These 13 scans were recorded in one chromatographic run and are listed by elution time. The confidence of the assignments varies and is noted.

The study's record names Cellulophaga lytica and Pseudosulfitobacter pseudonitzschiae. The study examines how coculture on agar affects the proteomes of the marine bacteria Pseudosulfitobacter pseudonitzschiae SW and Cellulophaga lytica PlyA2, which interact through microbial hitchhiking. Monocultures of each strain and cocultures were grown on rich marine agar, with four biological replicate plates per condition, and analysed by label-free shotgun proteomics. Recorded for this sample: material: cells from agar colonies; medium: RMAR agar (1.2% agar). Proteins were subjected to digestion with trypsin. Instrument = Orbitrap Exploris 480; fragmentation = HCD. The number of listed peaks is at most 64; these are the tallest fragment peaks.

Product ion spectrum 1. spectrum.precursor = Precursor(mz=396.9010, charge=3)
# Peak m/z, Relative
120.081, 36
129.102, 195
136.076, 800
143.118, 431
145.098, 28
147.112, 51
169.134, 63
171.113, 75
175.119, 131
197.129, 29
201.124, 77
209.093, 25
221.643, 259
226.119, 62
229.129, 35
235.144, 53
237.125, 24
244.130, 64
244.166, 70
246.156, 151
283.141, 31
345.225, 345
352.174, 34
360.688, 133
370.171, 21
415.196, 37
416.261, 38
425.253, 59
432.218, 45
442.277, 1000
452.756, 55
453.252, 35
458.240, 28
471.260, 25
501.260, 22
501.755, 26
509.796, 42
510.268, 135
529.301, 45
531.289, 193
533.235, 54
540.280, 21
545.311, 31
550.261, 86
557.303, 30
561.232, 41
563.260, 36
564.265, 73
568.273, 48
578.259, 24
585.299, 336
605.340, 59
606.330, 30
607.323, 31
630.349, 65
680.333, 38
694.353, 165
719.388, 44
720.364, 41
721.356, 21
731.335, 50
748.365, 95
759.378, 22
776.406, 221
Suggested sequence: VATSDKIVVEK (0.85)
Calculated monoisotopic mass: 1187.6762 Da; Matched intensity: 18%; Source protein: UDP-glucose 6-dehydrogenase (Celly_1354, F0RHE0)
Interpreted peaks:
mz,ion
129.102,y1-H2O
143.118,a2
147.112,y1
171.113,b2
244.166,a3
509.796,y9²⁺
545.311,y10²⁺
585.299,b6-NH3
Probably co-isolated: GIDKGNYPVAR (3+, m/z 397.22): y1 175.119, y2 246.156, y3 345.225, y4 442.277, y5 605.340, y6 719.388, b7 748.365, y7 776.406

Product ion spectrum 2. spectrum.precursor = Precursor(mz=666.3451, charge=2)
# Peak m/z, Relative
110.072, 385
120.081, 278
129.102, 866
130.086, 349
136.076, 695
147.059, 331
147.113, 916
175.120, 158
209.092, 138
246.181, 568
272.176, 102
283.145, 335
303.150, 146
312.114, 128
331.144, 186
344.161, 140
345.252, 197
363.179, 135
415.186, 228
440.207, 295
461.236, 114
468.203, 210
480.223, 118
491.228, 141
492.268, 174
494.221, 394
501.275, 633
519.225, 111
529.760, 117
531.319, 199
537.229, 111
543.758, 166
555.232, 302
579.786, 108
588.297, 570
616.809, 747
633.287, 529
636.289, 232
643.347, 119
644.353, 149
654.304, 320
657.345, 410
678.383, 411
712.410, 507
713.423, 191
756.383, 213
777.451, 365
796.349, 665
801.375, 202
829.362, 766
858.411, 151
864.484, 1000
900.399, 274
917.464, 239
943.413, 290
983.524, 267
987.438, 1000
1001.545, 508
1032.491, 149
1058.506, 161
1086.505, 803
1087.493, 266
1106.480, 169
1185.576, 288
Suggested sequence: VGC[+71.0371]HSVFGEVVK (0.90)
Source protein: peptidylprolyl isomerase (Celly_0268, F0RH65)
Interpreted peaks:
mz,ion
110.072,imm H
120.081,imm F
129.102,a2
130.086,y1-NH3
147.113,y1
246.181,y2
303.150,a3
312.114,internal C[+71.0371]H
331.144,b3
345.252,y3
440.207,a4
468.203,b4
492.268,y9-H2O²⁺
494.221,b9²⁺
501.275,y9²⁺
531.319,y5
537.229,b5-H2O
543.758,b10²⁺
555.232,b5
579.786,y10-NH3²⁺
588.297,y10²⁺
616.809,y11²⁺
636.289,b6-H2O
654.304,b6
657.345,precursor-H2O²⁺
678.383,y6
777.451,y7
801.375,b7
864.484,y8
983.524,y9-H2O
987.438,b9
1001.545,y9
1058.506,a10
1086.505,b10
1185.576,b11

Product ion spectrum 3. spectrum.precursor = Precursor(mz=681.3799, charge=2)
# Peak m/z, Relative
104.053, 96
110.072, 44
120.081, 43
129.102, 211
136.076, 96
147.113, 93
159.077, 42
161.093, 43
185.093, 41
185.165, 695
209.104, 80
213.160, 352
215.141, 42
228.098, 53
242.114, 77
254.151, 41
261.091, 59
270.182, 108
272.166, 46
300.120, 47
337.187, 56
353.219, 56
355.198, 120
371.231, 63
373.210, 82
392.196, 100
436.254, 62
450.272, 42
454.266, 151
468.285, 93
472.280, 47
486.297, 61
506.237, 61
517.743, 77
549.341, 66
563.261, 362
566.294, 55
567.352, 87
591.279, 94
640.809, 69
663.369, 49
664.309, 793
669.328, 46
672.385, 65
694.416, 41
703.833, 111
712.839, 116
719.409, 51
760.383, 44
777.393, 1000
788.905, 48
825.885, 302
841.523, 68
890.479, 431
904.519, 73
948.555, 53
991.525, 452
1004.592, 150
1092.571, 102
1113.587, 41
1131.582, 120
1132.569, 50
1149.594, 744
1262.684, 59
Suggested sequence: VLGTTIITGNC[+71.0371]AK (0.90)
Source protein: FAD:protein FMN transferase (Celly_0623, F0RB56)
Interpreted peaks:
mz,ion
129.102,y1-H2O
147.113,y1
159.077,internal GT
185.165,a2
213.160,b2
215.141,internal TI
270.182,b3
353.219,b4-H2O
371.231,b4
373.210,internal LGTT
392.196,y3
454.266,b5-H2O
472.280,b5
506.237,y4
563.261,y5
566.294,y11-H2O²⁺
567.352,b6-H2O
664.309,y6
777.393,y7
890.479,y8
991.525,y9
1092.571,y10
1131.582,y11-H2O
1132.569,y11-NH3
1149.594,y11
1262.684,y12

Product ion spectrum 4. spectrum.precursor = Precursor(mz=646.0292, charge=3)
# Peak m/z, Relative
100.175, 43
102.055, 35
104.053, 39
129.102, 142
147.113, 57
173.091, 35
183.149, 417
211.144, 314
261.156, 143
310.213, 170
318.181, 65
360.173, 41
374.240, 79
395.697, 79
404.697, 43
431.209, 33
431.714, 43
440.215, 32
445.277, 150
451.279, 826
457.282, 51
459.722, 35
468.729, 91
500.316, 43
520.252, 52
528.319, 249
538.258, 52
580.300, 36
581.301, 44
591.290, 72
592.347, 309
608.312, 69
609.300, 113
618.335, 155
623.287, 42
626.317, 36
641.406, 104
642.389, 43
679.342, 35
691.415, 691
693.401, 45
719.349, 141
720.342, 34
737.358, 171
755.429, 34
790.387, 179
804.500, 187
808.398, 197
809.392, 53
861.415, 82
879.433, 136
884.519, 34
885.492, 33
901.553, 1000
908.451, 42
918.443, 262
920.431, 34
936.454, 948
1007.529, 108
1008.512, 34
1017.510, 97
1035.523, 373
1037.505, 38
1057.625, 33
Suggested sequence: EAISHAQAAGVPIVFAINK (0.99)
Calculated monoisotopic mass: 1935.0578 Da; Matched intensity: 90%; Source protein: Translation initiation factor IF-2 (infB, F0RCH9)
Interpreted peaks:
mz,ion
102.055,a1
129.102,y1-H2O
147.113,y1
173.091,a2
183.149,internal PI-CO
211.144,internal PI
261.156,y2
310.213,internal VPI
318.181,internal VFA
360.173,b7-H2O²⁺
374.240,y3
395.697,b8-H2O²⁺
404.697,b8²⁺
431.209,b9-H2O²⁺
440.215,b9²⁺
445.277,y4
451.279,y8²⁺
457.282,internal PIVF
459.722,b10-H2O²⁺
468.729,b10²⁺
520.252,b5-H2O
528.319,internal PIVFA
538.258,b5
581.301,a6
591.290,b6-H2O
592.347,y5
609.300,b6
641.406,internal PIVFAI
691.415,y6
719.349,b7-H2O
737.358,b7
790.387,b8-H2O
804.500,y7
808.398,b8
861.415,b9-H2O
879.433,b9
884.519,y8-NH3
901.553,y8
918.443,b10-H2O
936.454,b10
1007.529,a11
1017.510,b11-H2O
1035.523,b11

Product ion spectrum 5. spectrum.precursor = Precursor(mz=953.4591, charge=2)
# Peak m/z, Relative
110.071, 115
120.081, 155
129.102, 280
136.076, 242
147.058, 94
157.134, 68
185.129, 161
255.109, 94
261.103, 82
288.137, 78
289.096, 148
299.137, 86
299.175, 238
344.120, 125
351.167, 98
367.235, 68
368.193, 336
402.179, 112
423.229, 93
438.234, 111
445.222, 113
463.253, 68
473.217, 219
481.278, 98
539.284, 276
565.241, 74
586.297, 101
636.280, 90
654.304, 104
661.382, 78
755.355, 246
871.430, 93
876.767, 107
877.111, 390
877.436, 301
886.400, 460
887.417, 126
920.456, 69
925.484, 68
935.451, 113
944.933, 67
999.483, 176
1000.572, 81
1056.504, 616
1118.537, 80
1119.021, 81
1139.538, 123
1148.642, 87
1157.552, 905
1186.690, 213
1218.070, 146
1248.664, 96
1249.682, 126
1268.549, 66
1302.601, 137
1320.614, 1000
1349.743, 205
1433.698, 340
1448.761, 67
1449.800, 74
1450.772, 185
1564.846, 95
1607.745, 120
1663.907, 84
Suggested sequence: IANC[+71.0371]LYTGIMTDTGSFK (0.90)
Source protein: Phosphoesterase RecJ domain protein (Celly_0266, F0RH63)
Interpreted peaks:
mz,ion
120.081,imm F
129.102,y1-H2O
136.076,imm Y
157.134,a2
185.129,b2
261.103,internal NC[+71.0371]-CO
288.137,internal C[+71.0371]L
289.096,internal NC[+71.0371]
299.175,b3
402.179,internal NC[+71.0371]L
438.234,y4
445.222,a4
473.217,b4
539.284,y5
565.241,internal NC[+71.0371]LY
586.297,b5
654.304,y6
755.355,y7
886.400,y8
944.933,precursor-NH3²⁺
999.483,y9
1056.504,y10
1139.538,y11-H2O
1157.552,y11
1302.601,y12-H2O
1320.614,y12
1433.698,y13
1607.745,y14

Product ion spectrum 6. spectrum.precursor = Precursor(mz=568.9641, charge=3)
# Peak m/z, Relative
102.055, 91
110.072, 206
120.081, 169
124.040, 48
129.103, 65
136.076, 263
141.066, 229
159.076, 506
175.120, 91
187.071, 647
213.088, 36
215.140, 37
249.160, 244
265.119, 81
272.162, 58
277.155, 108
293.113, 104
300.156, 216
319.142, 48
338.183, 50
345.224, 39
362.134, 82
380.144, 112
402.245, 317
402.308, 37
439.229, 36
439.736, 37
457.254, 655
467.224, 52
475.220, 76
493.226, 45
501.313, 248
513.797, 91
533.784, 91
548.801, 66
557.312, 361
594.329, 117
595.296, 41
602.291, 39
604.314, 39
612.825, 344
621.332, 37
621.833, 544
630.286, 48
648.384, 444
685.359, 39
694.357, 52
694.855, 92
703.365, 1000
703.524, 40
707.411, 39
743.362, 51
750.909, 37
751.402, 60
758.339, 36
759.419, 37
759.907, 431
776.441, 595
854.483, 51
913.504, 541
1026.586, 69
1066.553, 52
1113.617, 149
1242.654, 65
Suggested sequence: GELYESIHQFVGGLR (0.99)
Calculated monoisotopic mass: 1703.8631 Da; Matched intensity: 87%; Source protein: Inosine-5'-monophosphate dehydrogenase (guaB, F0RFY9)
Interpreted peaks:
mz,ion
102.055,imm E
110.072,imm H
120.081,imm F
136.076,imm Y
159.076,a2
175.120,y1
187.071,b2
249.160,internal LY-CO
265.119,internal YE-CO
272.162,a3
277.155,internal LY
293.113,internal YE
300.156,b3
338.183,internal SIH
345.224,y3
362.134,internal YES-H2O
380.144,internal YES
402.245,y4
457.254,y8²⁺
467.224,internal ESIH
493.226,internal LYES
501.313,y5
513.797,y9²⁺
548.801,y10-NH3²⁺
557.312,y10²⁺
612.825,y11-H2O²⁺
621.833,y11²⁺
648.384,y6
694.357,y12-H2O²⁺
694.855,y12-NH3²⁺
703.365,y12²⁺
750.909,y13-H2O²⁺
759.419,y7-NH3
759.907,y13²⁺
776.441,y7
913.504,y8
1026.586,y9
1113.617,y10
1242.654,y11

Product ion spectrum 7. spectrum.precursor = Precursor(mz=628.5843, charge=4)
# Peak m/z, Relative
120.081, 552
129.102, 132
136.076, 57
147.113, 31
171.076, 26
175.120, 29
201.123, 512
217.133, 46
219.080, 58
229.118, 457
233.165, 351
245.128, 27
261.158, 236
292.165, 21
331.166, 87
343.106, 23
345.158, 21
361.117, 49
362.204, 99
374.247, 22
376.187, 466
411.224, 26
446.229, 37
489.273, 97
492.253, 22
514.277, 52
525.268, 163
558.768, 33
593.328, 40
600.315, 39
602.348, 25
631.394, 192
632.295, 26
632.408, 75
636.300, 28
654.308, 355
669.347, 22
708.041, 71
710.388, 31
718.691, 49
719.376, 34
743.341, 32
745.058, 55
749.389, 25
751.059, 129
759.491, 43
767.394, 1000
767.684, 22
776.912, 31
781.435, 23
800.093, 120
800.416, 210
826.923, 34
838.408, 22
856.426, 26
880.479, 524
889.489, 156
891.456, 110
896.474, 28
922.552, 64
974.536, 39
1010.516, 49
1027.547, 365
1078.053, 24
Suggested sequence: LFEC[+71.0371]GLPKDMAAELYKPFVIR (0.90)
Source protein: DNA-directed RNA polymerase subunit beta' (rpoC, F0RA29)
Interpreted peaks:
mz,ion
120.081,imm F
136.076,imm Y
175.120,y1
233.165,a2
261.158,b2
343.106,internal EC[+71.0371]G-H2O
345.158,internal C[+71.0371]GL
361.117,internal EC[+71.0371]G
362.204,a3
593.328,y15³⁺
600.315,y20⁴⁺
631.394,y5
708.041,y18³⁺
710.388,y12-H2O²⁺
751.059,y19³⁺
759.491,y6
776.912,y13²⁺
800.093,y20³⁺
880.479,y15-H2O²⁺
889.489,y15²⁺
922.552,y7
974.536,y17²⁺

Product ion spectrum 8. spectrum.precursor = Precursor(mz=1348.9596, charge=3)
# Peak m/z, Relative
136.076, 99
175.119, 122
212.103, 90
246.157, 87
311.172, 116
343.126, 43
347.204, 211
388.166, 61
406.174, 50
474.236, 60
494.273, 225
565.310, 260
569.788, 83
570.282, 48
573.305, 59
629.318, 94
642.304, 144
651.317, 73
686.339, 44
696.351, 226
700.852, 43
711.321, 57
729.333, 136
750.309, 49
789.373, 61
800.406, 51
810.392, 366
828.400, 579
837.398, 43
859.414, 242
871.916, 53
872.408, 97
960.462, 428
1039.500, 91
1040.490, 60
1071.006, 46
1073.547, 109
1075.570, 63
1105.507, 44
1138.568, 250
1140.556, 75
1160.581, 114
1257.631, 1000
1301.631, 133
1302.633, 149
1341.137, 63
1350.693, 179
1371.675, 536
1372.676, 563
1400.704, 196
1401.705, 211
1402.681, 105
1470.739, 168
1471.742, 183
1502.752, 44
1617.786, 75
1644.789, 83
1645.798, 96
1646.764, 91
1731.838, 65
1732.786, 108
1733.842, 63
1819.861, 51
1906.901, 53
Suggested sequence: YNQVHSVPNVYVTDGSFMTSSSC[+71.0371]VNPSLTYMAFTAR (0.90)
Source protein: Glucose-methanol-choline oxidoreductase (Celly_1667, F0RAT5)
Interpreted peaks:
mz,ion
136.076,imm Y
175.119,y1
212.103,internal PN
246.157,y2
311.172,internal VPN
347.204,y3
388.166,b3-H2O
406.174,b3
474.236,internal PNVY
494.273,y4
565.310,y5
569.788,b10²⁺
573.305,internal PNVYV
629.318,y11²⁺
642.304,b5
651.317,b11²⁺
686.339,y12²⁺
696.351,y6
700.852,b12²⁺
711.321,b6-H2O
729.333,b6
800.406,a7
810.392,b7-H2O
828.400,b7
837.398,b15²⁺
859.414,y7
871.916,b16-H2O²⁺
872.408,b16-NH3²⁺
960.462,y8
1039.500,b9
1073.547,y9
1105.507,b20-NH3²⁺
1138.568,b10
1160.581,y10
1257.631,y11
1301.631,b11
1302.633,b11 13C
1371.675,y12
1372.676,y12 13C
1400.704,b12
1401.705,b12 13C
1470.739,y13
1471.742,y13 13C
1644.789,y14
1645.798,y14 13C
1731.838,y15

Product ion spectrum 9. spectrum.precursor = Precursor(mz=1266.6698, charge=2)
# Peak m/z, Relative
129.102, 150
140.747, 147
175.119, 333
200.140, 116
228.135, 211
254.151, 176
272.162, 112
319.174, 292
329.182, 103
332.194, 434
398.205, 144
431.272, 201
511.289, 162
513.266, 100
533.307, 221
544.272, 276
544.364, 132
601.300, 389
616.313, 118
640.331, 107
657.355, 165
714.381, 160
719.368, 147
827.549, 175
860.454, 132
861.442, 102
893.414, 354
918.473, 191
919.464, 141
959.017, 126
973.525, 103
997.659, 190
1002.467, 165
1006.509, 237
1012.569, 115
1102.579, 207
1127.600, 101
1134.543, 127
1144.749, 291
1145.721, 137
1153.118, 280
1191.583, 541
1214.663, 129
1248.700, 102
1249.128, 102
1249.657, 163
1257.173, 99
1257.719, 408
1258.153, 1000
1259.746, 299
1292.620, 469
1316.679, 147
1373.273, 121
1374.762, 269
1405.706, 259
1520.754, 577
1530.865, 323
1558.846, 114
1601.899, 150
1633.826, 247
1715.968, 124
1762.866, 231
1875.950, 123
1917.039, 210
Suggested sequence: NITC[+71.0371]ISNNAGVDDFGLGLLLQKR (0.90)
Source protein: 3-oxoacid CoA-transferase, A subunit (Celly_1412, F0RHX5)
Interpreted peaks:
mz,ion
175.119,y1
200.140,a2
228.135,b2
329.182,b3
431.272,y3
544.364,y4
616.313,b5
827.549,y7
959.017,y18²⁺
997.659,y9
1002.467,b9
1102.579,y20²⁺
1153.118,y21²⁺
1258.153,precursor-NH3²⁺
1259.746,y11
1374.762,y12
1530.865,y14
1601.899,y15
1715.968,y16
1917.039,y18

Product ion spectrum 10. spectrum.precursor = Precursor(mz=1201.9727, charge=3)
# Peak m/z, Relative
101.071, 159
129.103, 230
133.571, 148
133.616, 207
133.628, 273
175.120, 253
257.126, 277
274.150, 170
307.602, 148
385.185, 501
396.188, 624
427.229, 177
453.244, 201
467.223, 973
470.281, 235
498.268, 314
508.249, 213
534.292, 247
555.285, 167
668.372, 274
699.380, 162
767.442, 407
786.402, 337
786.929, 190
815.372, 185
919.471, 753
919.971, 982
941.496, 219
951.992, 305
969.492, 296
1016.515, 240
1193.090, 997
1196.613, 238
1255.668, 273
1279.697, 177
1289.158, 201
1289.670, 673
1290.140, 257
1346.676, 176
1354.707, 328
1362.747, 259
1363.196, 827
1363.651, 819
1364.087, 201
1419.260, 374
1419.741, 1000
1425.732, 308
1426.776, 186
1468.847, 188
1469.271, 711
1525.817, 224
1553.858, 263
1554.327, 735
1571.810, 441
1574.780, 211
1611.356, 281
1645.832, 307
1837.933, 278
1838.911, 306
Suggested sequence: AGQQIGLVIFSSDNQFTILPKPGTELTVDTNATK (0.90)
Calculated monoisotopic mass: 3602.8832 Da; Matched intensity: 29%; Source protein: Xaa-Pro dipeptidyl-peptidase (Celly_2678, F0RAD2)
Interpreted peaks:
mz,ion
101.071,a2
129.103,y1-H2O
257.126,b3
385.185,b4
427.229,internal GQQI
498.268,b5
534.292,y5
555.285,b6
668.372,b7
767.442,b8
786.402,y15²⁺
941.496,y18-NH3²⁺
1289.158,y24²⁺
1346.676,y13
1419.260,y26²⁺
1419.741,b27-H2O²⁺
1469.271,b28-H2O²⁺
1571.810,y15

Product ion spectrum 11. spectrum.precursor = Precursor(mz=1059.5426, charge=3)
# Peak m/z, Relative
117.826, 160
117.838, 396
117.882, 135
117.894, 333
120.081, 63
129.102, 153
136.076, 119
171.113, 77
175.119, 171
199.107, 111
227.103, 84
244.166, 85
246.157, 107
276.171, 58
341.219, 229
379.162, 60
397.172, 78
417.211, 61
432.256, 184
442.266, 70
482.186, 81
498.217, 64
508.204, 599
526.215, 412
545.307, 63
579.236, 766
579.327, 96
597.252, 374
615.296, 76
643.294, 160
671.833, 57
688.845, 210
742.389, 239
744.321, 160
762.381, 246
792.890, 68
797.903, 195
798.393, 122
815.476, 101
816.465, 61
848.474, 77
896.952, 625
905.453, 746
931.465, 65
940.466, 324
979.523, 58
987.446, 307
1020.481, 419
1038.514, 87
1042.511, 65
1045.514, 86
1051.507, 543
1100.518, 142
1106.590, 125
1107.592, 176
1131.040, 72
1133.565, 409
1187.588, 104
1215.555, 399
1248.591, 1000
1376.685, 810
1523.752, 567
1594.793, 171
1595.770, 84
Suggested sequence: LGNRLGDNADMALIELVDFNEVYNAGKPK (0.60)
Interpreted peaks:
mz,ion
120.081,imm F
129.102,y1-H2O
136.076,imm Y
171.113,b2
244.166,y2
1133.565,y20²⁺
1523.752,y28-NH3²⁺

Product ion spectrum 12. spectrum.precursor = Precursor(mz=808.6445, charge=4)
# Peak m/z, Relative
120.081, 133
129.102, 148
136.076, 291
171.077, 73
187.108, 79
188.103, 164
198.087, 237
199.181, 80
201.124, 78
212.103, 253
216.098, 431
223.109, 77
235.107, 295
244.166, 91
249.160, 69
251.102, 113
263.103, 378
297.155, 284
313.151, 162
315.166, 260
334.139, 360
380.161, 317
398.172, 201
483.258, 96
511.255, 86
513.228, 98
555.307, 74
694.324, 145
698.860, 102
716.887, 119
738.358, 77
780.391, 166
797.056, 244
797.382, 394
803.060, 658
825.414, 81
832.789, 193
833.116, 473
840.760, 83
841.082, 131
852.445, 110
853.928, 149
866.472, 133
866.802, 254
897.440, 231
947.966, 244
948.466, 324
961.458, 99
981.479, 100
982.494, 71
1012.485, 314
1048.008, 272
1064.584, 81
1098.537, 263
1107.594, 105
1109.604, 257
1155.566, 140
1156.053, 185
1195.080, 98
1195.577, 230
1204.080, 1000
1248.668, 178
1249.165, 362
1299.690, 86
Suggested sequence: NTVFSYIPNTAETSFYGMVKEAQNHLNR (0.99)
Calculated monoisotopic mass: 3230.5455 Da; Matched intensity: 63%; Source protein: Amidophosphoribosyltransferase (Celly_1248, F0RGP7)
Interpreted peaks:
mz,ion
120.081,imm F
136.076,imm Y
188.103,a2
198.087,b2-H2O
201.124,internal TV
212.103,internal PN
216.098,b2
223.109,internal SY-CO
235.107,internal FS
251.102,internal SY
297.155,b3-H2O
313.151,internal PNT
315.166,b3
380.161,internal FSY-H2O
398.172,internal FSY
511.255,internal FSYI
513.228,internal PNTAE
694.324,b6-H2O
698.860,y12²⁺
780.391,y13²⁺
803.060,y21³⁺
825.414,b7
840.760,y22³⁺
852.445,y7
853.928,y14²⁺
897.440,y15²⁺
947.966,y16²⁺
948.466,y16²⁺ 13C
981.479,y8
1012.485,y17²⁺
1048.008,y18²⁺
1098.537,y19²⁺
1155.566,y20²⁺
1195.080,y21-H2O²⁺
1195.577,y21-NH3²⁺
1204.080,y21²⁺

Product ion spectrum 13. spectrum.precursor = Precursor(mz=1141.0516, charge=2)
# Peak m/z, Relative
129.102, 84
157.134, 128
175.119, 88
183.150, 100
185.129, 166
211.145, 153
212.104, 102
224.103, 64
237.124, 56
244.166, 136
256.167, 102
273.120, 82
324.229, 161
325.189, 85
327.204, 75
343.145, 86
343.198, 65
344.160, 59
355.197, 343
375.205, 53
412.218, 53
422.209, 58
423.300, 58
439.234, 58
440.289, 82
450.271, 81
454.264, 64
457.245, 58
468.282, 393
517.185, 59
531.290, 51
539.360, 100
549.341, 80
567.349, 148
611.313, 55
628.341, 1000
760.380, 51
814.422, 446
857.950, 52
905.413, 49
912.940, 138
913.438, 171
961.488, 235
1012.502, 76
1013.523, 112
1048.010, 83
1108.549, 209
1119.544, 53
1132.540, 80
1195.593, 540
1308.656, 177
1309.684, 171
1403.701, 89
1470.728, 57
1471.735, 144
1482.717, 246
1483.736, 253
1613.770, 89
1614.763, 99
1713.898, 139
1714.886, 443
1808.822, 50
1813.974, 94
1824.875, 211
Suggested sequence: AIASNPNMC[+71.0371]ISFFWPNLER (0.90)
Source protein: Pyridoxine/pyridoxamine 5'-phosphate oxidase (pdxH, F0RGI2)
Interpreted peaks:
mz,ion
157.134,a2
175.119,y1
185.129,b2
212.104,internal NP
256.167,b3
273.120,internal ASN
325.189,b4-H2O
343.145,internal PNM
343.198,b4
439.234,b5-H2O
457.245,b5
531.290,y4
611.313,y5-NH3
628.341,y5
814.422,y6
912.940,y14²⁺
913.438,y14²⁺ 13C
961.488,y7
1108.549,y8
1132.540,precursor-NH3²⁺
1195.593,y9
1308.656,y10
1482.717,y11
1613.770,y12
1614.763,y12 13C
1824.875,y14